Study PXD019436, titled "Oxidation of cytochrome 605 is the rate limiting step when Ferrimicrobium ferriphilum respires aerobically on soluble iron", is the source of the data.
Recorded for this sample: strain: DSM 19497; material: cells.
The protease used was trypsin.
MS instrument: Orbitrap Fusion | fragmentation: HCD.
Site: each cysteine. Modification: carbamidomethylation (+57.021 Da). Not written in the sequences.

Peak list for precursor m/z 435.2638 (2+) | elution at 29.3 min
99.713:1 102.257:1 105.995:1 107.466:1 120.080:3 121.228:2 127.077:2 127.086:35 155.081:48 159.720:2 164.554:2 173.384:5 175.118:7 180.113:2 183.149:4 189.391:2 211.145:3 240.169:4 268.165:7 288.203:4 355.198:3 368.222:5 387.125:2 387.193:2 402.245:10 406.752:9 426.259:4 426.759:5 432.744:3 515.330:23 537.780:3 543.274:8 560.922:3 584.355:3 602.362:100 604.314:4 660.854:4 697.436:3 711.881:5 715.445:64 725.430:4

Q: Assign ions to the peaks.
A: 602.362 y5, 715.445 y6, 155.081 b2, 127.086 a2, 515.330 y4, 402.245 y3, 406.752 y7++, 268.165 b3, 175.118 y1, 240.169 a3, 288.203 y2, 426.259 prec-H2O++, 183.149 int PL-CO, 697.436 y6-H2O, 355.198 b4, 211.145 int PL, 584.355 y5-H2O

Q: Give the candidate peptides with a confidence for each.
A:
  GPLSLNLR - 0.99

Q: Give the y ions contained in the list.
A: y1, y2, y3, y4, y5, y6 and y7.